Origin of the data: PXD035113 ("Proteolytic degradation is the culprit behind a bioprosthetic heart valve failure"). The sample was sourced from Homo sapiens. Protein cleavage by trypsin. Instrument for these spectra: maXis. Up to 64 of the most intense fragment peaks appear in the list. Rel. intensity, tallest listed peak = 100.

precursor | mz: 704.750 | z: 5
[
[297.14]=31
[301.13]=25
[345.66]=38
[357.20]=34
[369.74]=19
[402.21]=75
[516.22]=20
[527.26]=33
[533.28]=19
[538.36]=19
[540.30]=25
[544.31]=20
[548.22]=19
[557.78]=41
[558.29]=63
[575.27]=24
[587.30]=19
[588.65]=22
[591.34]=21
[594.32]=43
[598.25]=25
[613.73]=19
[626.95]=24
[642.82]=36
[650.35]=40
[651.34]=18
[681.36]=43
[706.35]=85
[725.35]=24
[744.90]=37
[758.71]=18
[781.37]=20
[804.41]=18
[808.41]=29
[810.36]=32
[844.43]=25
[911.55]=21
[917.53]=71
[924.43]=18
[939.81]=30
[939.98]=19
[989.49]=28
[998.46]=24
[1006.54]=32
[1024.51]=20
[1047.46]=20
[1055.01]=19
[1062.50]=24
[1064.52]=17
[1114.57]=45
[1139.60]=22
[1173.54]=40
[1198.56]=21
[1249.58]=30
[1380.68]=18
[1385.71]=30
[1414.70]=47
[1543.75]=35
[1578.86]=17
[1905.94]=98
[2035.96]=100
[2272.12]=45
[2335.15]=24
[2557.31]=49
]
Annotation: none made
Possible sequences: unidentified
Precursor neutral mass: 3518.714 Da